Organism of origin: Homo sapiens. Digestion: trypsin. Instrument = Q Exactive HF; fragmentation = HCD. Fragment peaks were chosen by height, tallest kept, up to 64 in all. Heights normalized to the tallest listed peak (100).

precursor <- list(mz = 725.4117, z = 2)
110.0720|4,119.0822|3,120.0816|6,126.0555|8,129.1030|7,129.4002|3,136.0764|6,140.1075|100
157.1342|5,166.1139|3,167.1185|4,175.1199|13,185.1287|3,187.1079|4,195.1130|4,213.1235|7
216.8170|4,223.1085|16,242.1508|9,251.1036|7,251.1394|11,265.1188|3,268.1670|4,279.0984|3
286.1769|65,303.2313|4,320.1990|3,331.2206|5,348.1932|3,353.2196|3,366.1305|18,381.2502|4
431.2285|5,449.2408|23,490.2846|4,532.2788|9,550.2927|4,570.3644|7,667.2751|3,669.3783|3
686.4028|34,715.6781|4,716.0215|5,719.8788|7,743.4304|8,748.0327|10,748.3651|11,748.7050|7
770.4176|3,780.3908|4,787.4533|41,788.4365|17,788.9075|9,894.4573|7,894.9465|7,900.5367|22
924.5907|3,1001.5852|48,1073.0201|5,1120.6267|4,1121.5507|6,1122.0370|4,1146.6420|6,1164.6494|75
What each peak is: 136.08 imm. Y; 175.12 y1; 265.12 int. YT; 268.17 b2-18; 286.18 b2; 320.20 int. K[Propionyl]Y-28; 348.19 int. K[Propionyl]Y; 381.25 int. PVK[Propionyl]; 431.23 b3-18; 449.24 b3; 490.28 y3; 532.28 b4-18; 550.29 b4; 669.38 y5-17; 686.40 y5; 787.45 y6; 900.54 y7; 1001.59 y8; 1146.64 y9-18; 1164.65 y9
Putative IDs:
1) TK[Propionyl]YTITPVK[Propionyl]MR: 90%
Modifications: propionylation on K2 and propionylation on K9
Calculated monoisotopic mass: 1448.8061 Da
Backbone bonds with an ion: 7 of 10
Protein's organism: Homo sapiens
Stretches of unproven order: T1-K2, P7-V8, K9-M10